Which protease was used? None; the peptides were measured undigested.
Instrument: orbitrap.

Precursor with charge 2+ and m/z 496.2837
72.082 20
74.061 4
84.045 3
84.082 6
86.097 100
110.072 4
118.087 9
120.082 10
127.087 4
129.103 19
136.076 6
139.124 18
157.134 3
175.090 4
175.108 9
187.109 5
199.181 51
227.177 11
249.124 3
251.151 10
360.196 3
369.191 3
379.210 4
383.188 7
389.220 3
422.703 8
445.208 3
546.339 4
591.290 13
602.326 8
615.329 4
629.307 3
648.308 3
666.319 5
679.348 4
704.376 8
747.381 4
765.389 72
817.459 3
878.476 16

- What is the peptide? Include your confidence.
  ILYRVGDGV
ID confidence: 0.99
Lower-ranked matches: none

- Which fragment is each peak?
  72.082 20 immonium V
74.061 4 ?
84.045 3 ?
84.082 6 ?
86.097 100 immonium L/I
110.072 4 ?
118.087 9 y1
120.082 10 ?
127.087 4 ?
129.103 19 ?
136.076 6 immonium Y
139.124 18 ?
157.134 3 ?
175.090 4 ?
175.108 9 y2
187.109 5 ?
199.181 51 a2
227.177 11 b2
249.124 3 ?
251.151 10 ?
360.196 3 ?
369.191 3 ?
379.210 4 ?
383.188 7 ?
389.220 3 ?
422.703 8 ?
445.208 3 ?
546.339 4 b4
591.290 13 ?
602.326 8 y6
615.329 4 ?
629.307 3 ?
648.308 3 ?
666.319 5 ?
679.348 4 ?
704.376 8 ?
747.381 4 y7-H2O
765.389 72 y7
817.459 3 b7
878.476 16 y8

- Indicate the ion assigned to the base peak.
  m/z 86.097 is immonium L/I: the immonium ion of leucine or isoleucine.

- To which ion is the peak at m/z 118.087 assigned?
  The signal at m/z 118.087 is annotated y1: the last residue (V), charge 1+.